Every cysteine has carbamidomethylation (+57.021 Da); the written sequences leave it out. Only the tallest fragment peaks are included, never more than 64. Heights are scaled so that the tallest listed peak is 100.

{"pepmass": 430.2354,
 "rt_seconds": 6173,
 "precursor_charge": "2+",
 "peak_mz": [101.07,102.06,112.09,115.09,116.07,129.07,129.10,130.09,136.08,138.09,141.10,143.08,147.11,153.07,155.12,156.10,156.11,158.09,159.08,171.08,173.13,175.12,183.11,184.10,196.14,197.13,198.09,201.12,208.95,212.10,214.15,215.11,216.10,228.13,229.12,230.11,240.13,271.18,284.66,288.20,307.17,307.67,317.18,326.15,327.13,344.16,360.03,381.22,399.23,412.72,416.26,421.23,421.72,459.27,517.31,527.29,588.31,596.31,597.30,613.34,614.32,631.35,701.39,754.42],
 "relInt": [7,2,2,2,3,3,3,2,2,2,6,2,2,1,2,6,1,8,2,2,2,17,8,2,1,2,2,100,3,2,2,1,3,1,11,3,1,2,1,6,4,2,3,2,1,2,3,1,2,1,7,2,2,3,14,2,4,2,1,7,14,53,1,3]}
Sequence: DLNTQIR - 99%
PTMs: none | Calculated mass: 858.4559 Da | Bond coverage: 5 of 6 | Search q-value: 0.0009 | Protein match: Major antigen (Bma-lfi-1.2, A0A4E9EQ38) | Residues: 1230-1236
Fragment assignments: immonium Q at 101.07 | immonium R-NH3 at 112.09 | y1-NH3 at 158.09 | y1 at 175.12 | int NT-H2O at 198.09 | a2 at 201.12 | int TQ-H2O at 212.10 | int NT at 216.10 | int LN at 228.13 | b2 at 229.12 | int TQ at 230.11 | y2-NH3 at 271.18 | y2 at 288.20 | y5-H2O 2+ at 307.17 | y5-NH3 2+ at 307.67 | int NTQ-H2O at 326.15 | int NTQ at 344.16 | y3-NH3 at 399.23 | y3 at 416.26 | p-H2O 2+ at 421.23 | p-NH3 2+ at 421.72 | y4 at 517.31 | y5-H2O at 613.34 | y5-NH3 at 614.32 | y5 at 631.35

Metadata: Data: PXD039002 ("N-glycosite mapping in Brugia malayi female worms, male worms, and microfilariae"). Organism(s): Brugia malayi. The sample: material: whole worms; time: adult male; treatment: PNGase F deglycosylation in 18O water; extract: total tryptic peptides (no enrichment). Protease: trypsin. Instrument | Q Exactive.